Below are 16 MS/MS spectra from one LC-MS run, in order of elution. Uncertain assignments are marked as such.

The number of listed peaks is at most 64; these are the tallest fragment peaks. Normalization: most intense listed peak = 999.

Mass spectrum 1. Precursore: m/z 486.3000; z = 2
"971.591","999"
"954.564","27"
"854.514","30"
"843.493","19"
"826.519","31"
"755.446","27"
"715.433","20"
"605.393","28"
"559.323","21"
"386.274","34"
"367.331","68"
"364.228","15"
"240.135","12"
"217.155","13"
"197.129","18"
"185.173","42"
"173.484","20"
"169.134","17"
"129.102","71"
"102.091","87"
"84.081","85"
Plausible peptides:
1. KQSSKPVVV (strong, 90%)
Modified residues: none | Source protein: Selenocysteine insertion sequence-binding protein 2 (SECISBP2, Q96T21) | Residues the ladder does not order: S3-K5, P6-V7
Matched peaks: 84.081 K-NH3 immonium | 217.155 y2 | 240.135 b2-NH3 | 559.323 b5 | 715.433 y7 | 755.446 b7 | 826.519 a8 | 843.493 y8 | 854.514 b8 | 971.591 precursor

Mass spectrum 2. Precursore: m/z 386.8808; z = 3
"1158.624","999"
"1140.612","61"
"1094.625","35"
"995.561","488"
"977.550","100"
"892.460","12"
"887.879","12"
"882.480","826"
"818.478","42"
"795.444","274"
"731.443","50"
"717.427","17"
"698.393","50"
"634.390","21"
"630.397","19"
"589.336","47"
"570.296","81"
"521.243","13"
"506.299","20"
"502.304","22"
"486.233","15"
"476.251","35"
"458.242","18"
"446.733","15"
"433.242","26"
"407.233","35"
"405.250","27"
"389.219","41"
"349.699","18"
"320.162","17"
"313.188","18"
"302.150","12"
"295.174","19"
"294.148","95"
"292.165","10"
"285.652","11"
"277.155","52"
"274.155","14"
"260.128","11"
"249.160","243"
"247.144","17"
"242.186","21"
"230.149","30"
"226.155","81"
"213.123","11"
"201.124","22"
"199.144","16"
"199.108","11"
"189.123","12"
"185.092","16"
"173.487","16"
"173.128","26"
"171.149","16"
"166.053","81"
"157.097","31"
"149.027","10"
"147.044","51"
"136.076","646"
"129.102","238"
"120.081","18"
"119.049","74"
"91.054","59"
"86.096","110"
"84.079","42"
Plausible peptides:
1. YLSPKYIKM(+15.99) (very strong, 99%)
Modified residues: oxidation on M9 | Source protein: Eukaryotic initiation factor 4A-I (EIF4A1, P60842) | Residues the ladder does not order: none
Matched peaks: 86.096 L/I immonium | 136.076 Y immonium | 157.097 int SP-CO | 166.053 y1 | 173.128 int LS-CO | 185.092 int SP | 201.124 int LS | 226.155 int PK | 230.149 y2-CH4SO | 242.186 int IK | 249.160 a2 | 277.155 b2 | 285.652 y4^2+ | 292.165 int KY | 294.148 y2 | 295.174 b5^2+ | 313.188 int SPK | 349.699 y5^2+ | 389.219 y3-H2O | 405.250 int KYI | 407.233 y3 | 433.242 b7^2+ | 476.251 int SPKY | 502.304 int PKYI | 506.299 y4-CH4SO | 570.296 y4 | 589.336 b5 | 630.397 int PKYIK | 634.390 y5-CH4SO | 698.393 y5 | 731.443 y6-CH4SO | 795.444 y6 | 818.478 y7-CH4SO | 882.480 y7 | 977.550 y8-H2O | 995.561 y8 | 1158.624 precursor

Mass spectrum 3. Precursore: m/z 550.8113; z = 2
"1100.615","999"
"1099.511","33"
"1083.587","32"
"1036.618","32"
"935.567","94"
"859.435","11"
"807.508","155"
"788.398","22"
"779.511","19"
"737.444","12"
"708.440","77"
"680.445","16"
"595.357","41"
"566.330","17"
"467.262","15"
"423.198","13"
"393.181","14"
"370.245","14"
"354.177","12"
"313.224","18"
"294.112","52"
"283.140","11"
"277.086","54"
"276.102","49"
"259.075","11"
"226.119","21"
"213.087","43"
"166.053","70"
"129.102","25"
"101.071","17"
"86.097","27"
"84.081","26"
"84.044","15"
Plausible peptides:
1. KLAGPQLVQM(+15.99) (very strong, 99%)
Modified residues: oxidation on M10 | Source protein: 26S proteasome regulatory subunit 6A (PSMC3, P17980) | Residues the ladder does not order: K1-L2, P5-Q6
Matched peaks: 84.044 Q-NH3 immonium | 84.081 K-NH3 immonium | 86.097 L/I immonium | 101.071 Q immonium | 166.053 y1 | 226.119 int AGP | 276.102 y2-H2O | 277.086 y2-NH3 | 283.140 int GPQ | 294.112 y2 | 313.224 b3 | 354.177 int AGPQ | 370.245 b4 | 393.181 y3 | 566.330 int PQLVQ | 595.357 b6 | 680.445 a7 | 708.440 b7 | 779.511 a8 | 788.398 y7 | 807.508 b8 | 859.435 y8 | 935.567 b9 | 1100.615 precursor

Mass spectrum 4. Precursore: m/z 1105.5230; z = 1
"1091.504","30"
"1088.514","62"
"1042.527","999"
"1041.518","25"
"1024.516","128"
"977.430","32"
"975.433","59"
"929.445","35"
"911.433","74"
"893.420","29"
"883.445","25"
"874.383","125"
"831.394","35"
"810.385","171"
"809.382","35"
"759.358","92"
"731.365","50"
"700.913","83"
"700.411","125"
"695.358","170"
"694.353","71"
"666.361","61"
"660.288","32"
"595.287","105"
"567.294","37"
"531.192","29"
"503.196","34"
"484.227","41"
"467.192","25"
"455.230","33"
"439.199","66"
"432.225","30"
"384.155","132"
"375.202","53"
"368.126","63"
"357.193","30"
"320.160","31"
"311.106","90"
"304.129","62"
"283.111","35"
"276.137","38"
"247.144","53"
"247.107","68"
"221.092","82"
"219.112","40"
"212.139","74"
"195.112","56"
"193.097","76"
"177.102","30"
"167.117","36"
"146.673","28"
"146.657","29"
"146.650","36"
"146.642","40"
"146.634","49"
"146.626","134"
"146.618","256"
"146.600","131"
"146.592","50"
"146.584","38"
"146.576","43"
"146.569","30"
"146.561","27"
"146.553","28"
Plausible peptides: no reliable match

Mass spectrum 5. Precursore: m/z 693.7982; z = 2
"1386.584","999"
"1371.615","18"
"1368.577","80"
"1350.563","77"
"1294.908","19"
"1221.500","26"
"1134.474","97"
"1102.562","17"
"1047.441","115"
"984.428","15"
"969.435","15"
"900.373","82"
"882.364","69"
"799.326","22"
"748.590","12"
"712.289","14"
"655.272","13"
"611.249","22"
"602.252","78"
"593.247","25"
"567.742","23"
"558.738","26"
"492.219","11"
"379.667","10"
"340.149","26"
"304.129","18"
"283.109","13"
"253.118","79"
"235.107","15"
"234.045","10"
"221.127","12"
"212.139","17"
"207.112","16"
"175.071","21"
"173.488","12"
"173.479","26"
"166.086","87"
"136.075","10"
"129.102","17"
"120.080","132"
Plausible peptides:
1. KM(+15.99)YTDGSTFSSF (very strong, 99%)
Modified residues: oxidation on M2 | Source protein: Intermembrane lipid transfer protein VPS13A (VPS13A, Q96RL7) | Residues the ladder does not order: K1-D5
Matched peaks: 120.080 F immonium | 136.075 Y immonium | 166.086 y1 | 212.139 b2-CH4SO | 235.107 y2-H2O | 253.118 y2 | 340.149 y3 | 558.738 b10-H2O^2+ | 567.742 b10^2+ | 602.252 b11-H2O^2+ | 611.249 b11^2+ | 655.272 b5 | 712.289 b6 | 799.326 b7 | 882.364 b8-H2O | 900.373 b8 | 1047.441 b9 | 1134.474 b10 | 1221.500 b11 | 1386.584 precursor

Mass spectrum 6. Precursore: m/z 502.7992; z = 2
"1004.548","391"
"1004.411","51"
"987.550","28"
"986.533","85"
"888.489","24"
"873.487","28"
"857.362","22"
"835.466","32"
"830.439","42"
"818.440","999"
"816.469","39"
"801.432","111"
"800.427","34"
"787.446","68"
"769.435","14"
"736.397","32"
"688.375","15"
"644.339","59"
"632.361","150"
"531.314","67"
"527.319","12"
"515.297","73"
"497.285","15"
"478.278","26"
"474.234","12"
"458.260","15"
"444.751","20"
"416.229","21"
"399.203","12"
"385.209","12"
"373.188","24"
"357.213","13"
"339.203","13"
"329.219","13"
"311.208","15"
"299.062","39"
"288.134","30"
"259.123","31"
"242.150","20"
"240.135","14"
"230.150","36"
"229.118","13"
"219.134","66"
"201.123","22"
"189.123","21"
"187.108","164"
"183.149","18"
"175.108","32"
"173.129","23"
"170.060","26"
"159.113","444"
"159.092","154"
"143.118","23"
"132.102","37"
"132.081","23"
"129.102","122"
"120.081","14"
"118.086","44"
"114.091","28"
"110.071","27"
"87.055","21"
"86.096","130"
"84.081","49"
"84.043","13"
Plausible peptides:
1. IQVHPIQGL (strong, 90%)
Modified residues: none | Source protein: Transcription factor Sp1 (SP1, P08047) | Residues the ladder does not order: I1-Q2, V3-H4, P5-Q7
Matched peaks: 84.043 Q-NH3 immonium | 86.096 L/I immonium | 110.071 H immonium | 114.091 y1-H2O | 132.102 y1 | 189.123 y2 | 242.150 b2 | 478.278 b4 | 527.319 y5 | 816.469 b7 | 873.487 b8
Looks chimeric with: SVWTKVEGV, 2+, precursor 502.77. Ions: 118.086 y1 | 175.108 y2 | 187.108 b2 | 373.188 b3 | 474.234 b4 | 531.314 y5 | 632.361 y6 | 818.440 y7 | 830.439 b7

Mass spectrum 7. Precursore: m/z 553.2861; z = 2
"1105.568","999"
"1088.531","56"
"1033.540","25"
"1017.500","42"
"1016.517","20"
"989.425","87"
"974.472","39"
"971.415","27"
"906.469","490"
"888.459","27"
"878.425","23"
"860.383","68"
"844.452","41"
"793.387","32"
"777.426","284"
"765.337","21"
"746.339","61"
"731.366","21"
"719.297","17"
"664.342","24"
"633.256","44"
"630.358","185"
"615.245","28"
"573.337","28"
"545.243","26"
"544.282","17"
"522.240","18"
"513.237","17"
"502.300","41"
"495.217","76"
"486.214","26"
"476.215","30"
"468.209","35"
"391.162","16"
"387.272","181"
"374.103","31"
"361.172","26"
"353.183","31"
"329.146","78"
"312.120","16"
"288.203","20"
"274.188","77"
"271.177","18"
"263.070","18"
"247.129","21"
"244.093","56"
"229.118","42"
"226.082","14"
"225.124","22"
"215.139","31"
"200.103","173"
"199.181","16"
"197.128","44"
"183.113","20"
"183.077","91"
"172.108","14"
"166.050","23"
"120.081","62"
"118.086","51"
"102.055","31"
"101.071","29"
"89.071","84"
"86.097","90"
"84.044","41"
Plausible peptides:
1. AQEFGADVRL (very strong, 99%)
Modified residues: none | Source protein: Bromodomain-containing protein 4 (BRD4, O60885) | Residues the ladder does not order: A1-Q2
Matched peaks: 84.044 E-H2O immonium | 86.097 L/I immonium | 101.071 Q immonium | 102.055 E immonium | 120.081 F immonium | 172.108 a2 | 183.077 b2-NH3 | 200.103 b2 | 244.093 int GAD | 271.177 y2-NH3 | 288.203 y2 | 312.120 b3-NH3 | 329.146 b3 | 387.272 y3 | 391.162 int FGAD | 476.215 b4 | 502.300 y4 | 544.282 precursor-H2O^2+ | 573.337 y5 | 630.358 y6 | 719.297 b7 | 777.426 y7 | 888.459 y8-H2O | 906.469 y8 | 974.472 b9 | 1016.517 y9-H2O | 1017.500 y9-NH3 | 1105.568 precursor

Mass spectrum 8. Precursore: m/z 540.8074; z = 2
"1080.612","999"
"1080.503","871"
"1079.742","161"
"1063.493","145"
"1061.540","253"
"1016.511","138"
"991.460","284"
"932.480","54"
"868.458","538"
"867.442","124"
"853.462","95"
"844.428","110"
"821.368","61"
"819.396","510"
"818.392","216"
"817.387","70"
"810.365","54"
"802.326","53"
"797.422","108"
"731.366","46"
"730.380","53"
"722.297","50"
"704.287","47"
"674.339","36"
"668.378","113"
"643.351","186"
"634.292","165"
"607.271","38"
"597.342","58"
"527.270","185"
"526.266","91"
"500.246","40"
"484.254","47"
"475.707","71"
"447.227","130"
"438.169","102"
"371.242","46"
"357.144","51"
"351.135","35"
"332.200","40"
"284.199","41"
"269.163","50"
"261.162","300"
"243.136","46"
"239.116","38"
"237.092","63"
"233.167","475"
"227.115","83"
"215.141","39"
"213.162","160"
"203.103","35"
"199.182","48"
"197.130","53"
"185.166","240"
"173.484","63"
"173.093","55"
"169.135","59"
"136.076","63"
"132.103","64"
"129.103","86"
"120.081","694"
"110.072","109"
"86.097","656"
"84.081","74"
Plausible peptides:
1. VLAEALNTHL (very strong, 99%)
Modified residues: none | Source protein: tRNA pseudouridine synthase-like 1 (PUSL1, Q8N0Z8) | Residues the ladder does not order: V1-L2, N7-T8
Matched peaks: 86.097 L/I immonium | 110.072 H immonium | 132.103 y1 | 185.166 a2 | 213.162 b2 | 269.163 y2 | 284.199 b3 | 484.254 y4 | 597.342 y5 | 668.378 y6 | 797.422 y7 | 868.458 y8 | 1080.612 precursor
Looks chimeric with: FLADPVSNM(+15.99)A, 2+, precursor 540.76. Ions: 237.092 y2 | 261.162 b2 | 332.200 b3 | 351.135 y3 | 438.169 y4 | 447.227 b4 | 634.292 y6 | 643.351 b6 | 730.380 b7 | 844.428 b8 | 991.460 b9

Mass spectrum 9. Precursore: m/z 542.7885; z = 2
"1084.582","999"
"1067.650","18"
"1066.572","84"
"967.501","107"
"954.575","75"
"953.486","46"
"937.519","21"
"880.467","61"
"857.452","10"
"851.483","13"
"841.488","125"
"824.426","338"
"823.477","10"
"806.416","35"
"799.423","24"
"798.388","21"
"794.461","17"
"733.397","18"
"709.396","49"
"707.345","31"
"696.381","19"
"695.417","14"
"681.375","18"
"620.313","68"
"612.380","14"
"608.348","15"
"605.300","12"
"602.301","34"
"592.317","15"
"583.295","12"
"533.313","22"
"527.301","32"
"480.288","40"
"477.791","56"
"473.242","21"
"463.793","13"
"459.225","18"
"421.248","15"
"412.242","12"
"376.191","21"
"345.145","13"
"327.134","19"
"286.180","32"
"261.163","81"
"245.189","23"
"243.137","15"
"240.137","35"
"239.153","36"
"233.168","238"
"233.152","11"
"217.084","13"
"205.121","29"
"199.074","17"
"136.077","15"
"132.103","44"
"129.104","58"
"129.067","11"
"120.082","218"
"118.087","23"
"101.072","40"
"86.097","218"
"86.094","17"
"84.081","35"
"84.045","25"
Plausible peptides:
1. FIDTQKFSV (very strong, 99%)
Modified residues: none | Source protein: DNA replication licensing factor MCM2 (MCM2, P49736) | Residues the ladder does not order: none
Matched peaks: 84.045 Q-NH3 immonium | 84.081 K-NH3 immonium | 86.097 L/I immonium | 101.072 Q immonium | 118.087 y1 | 120.082 F immonium | 205.121 y2 | 233.168 a2 | 261.163 b2 | 327.134 int DTQ-H2O | 345.145 int DTQ | 376.191 b3 | 459.225 b4-H2O | 473.242 int DTQK | 480.288 y4 | 605.300 b5 | 608.348 y5 | 709.396 y6 | 733.397 b6 | 806.416 y7-H2O | 824.426 y7 | 880.467 b7 | 937.519 y8 | 967.501 b8 | 1084.582 precursor

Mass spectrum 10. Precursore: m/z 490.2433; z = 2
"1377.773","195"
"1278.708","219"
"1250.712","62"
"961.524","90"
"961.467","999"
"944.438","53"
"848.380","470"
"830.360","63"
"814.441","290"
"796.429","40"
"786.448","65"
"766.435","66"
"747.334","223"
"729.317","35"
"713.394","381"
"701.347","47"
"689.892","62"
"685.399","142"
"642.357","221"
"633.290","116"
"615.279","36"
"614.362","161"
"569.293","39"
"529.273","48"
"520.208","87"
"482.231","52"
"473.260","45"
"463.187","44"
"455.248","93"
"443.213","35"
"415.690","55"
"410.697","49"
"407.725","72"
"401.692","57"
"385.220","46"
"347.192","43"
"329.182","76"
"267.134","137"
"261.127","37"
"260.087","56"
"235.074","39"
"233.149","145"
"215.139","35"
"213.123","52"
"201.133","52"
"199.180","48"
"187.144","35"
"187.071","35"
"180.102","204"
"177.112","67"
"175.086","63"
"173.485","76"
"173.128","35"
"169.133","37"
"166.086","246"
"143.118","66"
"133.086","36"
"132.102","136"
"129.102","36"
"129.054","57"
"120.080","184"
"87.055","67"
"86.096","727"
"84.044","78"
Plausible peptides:
1. LM(+15.99)SDGLNTL (very strong, 99%)
Modified residues: oxidation on M2 | Source protein: Replication protein A 70 kDa DNA-binding subunit (RPA1, P27694) | Residues the ladder does not order: L1-M2, S3-D4
Matched peaks: 86.096 L/I immonium | 87.055 N immonium | 132.102 y1 | 215.139 y2-H2O | 233.149 y2 | 260.087 int SDG | 261.127 b2 | 329.182 y3-H2O | 347.192 y3 | 463.187 b4 | 520.208 b5 | 569.293 b6-CH4SO | 615.279 b6-H2O | 633.290 b6 | 701.347 y7-H2O | 729.317 b7-H2O | 747.334 b7 | 848.380 b8

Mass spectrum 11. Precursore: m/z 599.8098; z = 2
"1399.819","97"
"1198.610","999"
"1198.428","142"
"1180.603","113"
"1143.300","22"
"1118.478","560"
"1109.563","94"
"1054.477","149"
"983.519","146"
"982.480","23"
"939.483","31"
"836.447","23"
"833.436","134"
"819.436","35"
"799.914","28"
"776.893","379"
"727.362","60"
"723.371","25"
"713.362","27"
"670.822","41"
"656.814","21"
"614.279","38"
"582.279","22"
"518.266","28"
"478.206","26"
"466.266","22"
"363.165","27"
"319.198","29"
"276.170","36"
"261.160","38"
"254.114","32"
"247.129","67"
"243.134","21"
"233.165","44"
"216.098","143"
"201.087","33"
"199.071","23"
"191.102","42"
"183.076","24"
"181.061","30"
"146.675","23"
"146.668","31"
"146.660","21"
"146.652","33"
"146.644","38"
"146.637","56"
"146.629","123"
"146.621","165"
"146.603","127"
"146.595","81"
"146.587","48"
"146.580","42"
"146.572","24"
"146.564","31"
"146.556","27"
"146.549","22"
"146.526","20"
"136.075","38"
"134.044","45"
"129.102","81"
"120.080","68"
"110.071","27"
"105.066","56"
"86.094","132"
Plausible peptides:
1. SQFLEQFKTA (very strong, 99%)
Modified residues: none | Source protein: Ubiquitin-associated protein 2-like (UBAP2L, Q14157) | Residues the ladder does not order: S1-Q2, E5-Q6
Matched peaks: 86.094 L/I immonium | 120.080 F immonium | 191.102 y2 | 199.071 b2-NH3 | 216.098 b2 | 319.198 y3 | 363.165 b3 | 466.266 y4 | 723.371 y6 | 836.447 y7 | 983.519 y8 | 1109.563 b9 | 1198.610 precursor

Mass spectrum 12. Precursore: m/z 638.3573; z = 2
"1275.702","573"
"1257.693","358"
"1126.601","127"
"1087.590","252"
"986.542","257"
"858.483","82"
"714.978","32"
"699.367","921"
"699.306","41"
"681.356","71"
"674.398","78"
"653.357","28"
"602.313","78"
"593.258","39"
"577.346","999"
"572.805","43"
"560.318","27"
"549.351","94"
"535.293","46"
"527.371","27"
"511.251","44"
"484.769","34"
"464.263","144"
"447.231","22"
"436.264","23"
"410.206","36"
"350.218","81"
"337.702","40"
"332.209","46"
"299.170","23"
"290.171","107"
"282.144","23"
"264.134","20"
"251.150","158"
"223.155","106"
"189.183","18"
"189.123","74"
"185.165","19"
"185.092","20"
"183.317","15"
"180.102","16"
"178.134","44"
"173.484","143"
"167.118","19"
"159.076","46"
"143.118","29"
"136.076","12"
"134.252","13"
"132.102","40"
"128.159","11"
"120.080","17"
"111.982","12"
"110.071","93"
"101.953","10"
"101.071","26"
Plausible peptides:
1. HLVNLPPSQTGL (very strong, 99%)
Modified residues: none | Source protein: Insulin receptor substrate 2 (IRS2, Q9Y4H2) | Residues the ladder does not order: H1-L2, P7-S8
Matched peaks: 101.071 Q immonium | 110.071 H immonium | 132.102 y1 | 159.076 int TG | 185.092 int PS | 189.123 y2 | 223.155 a2 | 251.150 b2 | 264.134 int PPS-H2O | 282.144 int PPS | 290.171 y3 | 332.209 b3-H2O | 337.702 b6^2+ | 350.218 b3 | 410.206 int PPSQ | 436.264 a4 | 447.231 b4-NH3 | 464.263 b4 | 484.769 b9-H2O^2+ | 511.251 int PPSQT | 535.293 b10-H2O^2+ | 549.351 a5 | 560.318 b5-NH3 | 572.805 b11^2+ | 577.346 b5 | 602.313 y6 | 674.398 b6 | 681.356 y7-H2O | 699.367 y7 | 858.483 b8 | 986.542 b9 | 1087.590 b10 | 1126.601 b11-H2O | 1275.702 precursor

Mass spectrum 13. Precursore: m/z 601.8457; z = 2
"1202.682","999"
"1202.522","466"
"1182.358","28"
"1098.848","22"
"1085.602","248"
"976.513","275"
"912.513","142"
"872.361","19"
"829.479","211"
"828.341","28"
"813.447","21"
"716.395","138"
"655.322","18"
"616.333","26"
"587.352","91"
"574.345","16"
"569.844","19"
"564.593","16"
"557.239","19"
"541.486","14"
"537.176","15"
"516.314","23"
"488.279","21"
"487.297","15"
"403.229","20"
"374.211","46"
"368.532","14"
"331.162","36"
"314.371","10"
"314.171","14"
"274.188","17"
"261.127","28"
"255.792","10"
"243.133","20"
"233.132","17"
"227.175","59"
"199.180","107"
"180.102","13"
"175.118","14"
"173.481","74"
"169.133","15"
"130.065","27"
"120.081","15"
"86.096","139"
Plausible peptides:
1. IIM(+15.99)LEALERV (very strong, 99%)
Modified residues: oxidation on M3 | Residues the ladder does not order: none
Matched peaks: 86.096 L/I immonium | 199.180 a2 | 227.175 b2 | 274.188 y2 | 314.171 int LEA | 374.211 b3 | 403.229 y3 | 487.297 b4 | 516.314 y4 | 569.844 precursor-CH4SO^2+ | 587.352 y5 | 616.333 b5 | 716.395 y6 | 829.479 y7 | 912.513 y8-CH4SO | 976.513 y8 | 1085.602 b9 | 1202.682 precursor

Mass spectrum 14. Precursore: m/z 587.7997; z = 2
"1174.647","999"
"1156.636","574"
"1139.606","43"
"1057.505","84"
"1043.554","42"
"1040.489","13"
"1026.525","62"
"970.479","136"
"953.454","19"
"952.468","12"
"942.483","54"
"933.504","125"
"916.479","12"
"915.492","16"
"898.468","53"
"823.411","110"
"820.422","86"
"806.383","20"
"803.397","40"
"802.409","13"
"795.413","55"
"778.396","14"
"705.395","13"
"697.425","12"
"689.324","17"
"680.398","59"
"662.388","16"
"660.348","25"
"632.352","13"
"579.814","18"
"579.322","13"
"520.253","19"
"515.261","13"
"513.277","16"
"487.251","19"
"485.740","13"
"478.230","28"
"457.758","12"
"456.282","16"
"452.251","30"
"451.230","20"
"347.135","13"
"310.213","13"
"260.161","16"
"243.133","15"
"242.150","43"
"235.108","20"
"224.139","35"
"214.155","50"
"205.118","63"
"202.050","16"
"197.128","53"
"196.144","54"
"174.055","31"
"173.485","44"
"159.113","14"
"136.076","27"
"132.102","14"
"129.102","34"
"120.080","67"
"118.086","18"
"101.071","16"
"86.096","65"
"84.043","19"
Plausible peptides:
1. QLRDFYFSV (very strong, 99%)
Modified residues: none | Source protein: H/ACA ribonucleoprotein complex subunit 1 (GAR1, Q9NY12) | Residues the ladder does not order: Q1-L2, R3-D4
Matched peaks: 84.043 Q-NH3 immonium | 86.096 L/I immonium | 101.071 a1 | 118.086 y1 | 120.080 F immonium | 136.076 Y immonium | 205.118 y2 | 214.155 a2 | 224.139 b2-H2O | 242.150 b2 | 485.740 b7^2+ | 513.277 b4 | 515.261 y8-NH3^2+ | 520.253 b8-H2O^2+ | 632.352 a5 | 660.348 b5 | 795.413 a6 | 806.383 b6-NH3 | 823.411 b6 | 942.483 a7 | 952.468 b7-H2O | 953.454 b7-NH3 | 970.479 b7 | 1040.489 b8-NH3 | 1057.505 b8

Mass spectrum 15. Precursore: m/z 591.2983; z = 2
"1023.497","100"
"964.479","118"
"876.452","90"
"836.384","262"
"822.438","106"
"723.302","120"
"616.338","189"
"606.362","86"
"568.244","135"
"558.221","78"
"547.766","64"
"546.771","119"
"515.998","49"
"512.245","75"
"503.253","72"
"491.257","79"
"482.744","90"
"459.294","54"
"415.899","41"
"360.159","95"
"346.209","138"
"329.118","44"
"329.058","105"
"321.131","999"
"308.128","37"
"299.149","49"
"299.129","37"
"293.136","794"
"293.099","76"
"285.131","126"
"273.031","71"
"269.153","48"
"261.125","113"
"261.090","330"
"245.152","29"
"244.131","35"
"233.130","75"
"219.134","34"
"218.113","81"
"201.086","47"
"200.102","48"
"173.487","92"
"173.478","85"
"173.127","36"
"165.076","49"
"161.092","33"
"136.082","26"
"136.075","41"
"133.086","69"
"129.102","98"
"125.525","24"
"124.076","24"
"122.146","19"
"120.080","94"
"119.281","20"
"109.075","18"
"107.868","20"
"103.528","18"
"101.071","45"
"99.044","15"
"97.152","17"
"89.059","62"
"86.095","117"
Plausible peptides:
1. (+42.01)-AM(+15.99)VSEFLKQA (very strong, 99%)
Modified residues: acetylation on the N-terminus and oxidation on M2 | Source protein: Annexin A1 (ANXA1, P04083) | Residues the ladder does not order: A1-M2, S4-E5
Matched peaks: 86.095 L/I immonium | 101.071 Q immonium | 120.080 F immonium | 200.102 y2-H2O | 201.086 y2-NH3 | 218.113 y2 | 261.090 b2 | 346.209 y3 | 360.159 b3 | 459.294 y4 | 482.744 b8^2+ | 546.771 b9^2+ | 558.221 b5-H2O | 606.362 y5 | 723.302 b6 | 822.438 y7 | 836.384 b7 | 964.479 b8

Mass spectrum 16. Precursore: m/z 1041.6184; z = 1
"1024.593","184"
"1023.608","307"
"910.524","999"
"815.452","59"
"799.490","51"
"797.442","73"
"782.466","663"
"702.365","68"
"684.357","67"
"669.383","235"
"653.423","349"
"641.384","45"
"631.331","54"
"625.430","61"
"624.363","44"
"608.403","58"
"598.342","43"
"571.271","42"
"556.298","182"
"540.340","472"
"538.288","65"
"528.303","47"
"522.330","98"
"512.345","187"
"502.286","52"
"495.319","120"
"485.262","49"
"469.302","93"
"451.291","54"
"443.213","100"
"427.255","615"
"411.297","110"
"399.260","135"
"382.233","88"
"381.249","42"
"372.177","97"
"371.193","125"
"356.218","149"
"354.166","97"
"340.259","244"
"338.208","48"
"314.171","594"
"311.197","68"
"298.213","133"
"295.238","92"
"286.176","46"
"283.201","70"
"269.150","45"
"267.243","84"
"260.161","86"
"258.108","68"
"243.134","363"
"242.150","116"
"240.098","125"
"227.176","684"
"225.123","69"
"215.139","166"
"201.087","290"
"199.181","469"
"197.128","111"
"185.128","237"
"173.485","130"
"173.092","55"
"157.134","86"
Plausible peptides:
1. ILLAELEQL (very strong, 99%)
Modified residues: none | Source protein: Vimentin (VIM, P08670) | Residues the ladder does not order: none
Matched peaks: 157.134 int LA-CO | 173.092 int AE-CO | 185.128 int LA | 199.181 a2 | 201.087 int AE | 215.139 int EL-CO | 225.123 int EL-H2O | 227.176 b2 | 240.098 int EQ-H2O | 242.150 y2-H2O | 243.134 int EL | 258.108 int EQ | 260.161 y2 | 298.213 int LLA | 314.171 int LAE | 340.259 b3 | 354.166 int ELE-H2O | 371.193 y3-H2O | 372.177 int ELE | 411.297 b4 | 427.255 int LLAE | 443.213 int AELE | 485.262 y4-NH3 | 502.286 y4 | 512.345 a5 | 522.330 b5-H2O | 540.340 b5 | 625.430 a6 | 631.331 y5 | 653.423 b6 | 684.357 y6-H2O | 702.365 y6 | 782.466 b7 | 797.442 y7-H2O | 815.452 y7 | 910.524 b8 | 1023.608 precursor-H2O | 1024.593 precursor-NH3

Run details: The biological source of the sample is Homo sapiens. Sample conditions: run type: fraction series; strain: SK-N-MC expressing HLA-A*02:01; material: cells; health: Ewing sarcoma; treatment: untreated; extract: HLA class I peptides (bb7.2 immunoprecipitation); fraction: 1. The spectra come from peptides that were not subjected to protease digestion. The data come from Orbitrap Fusion.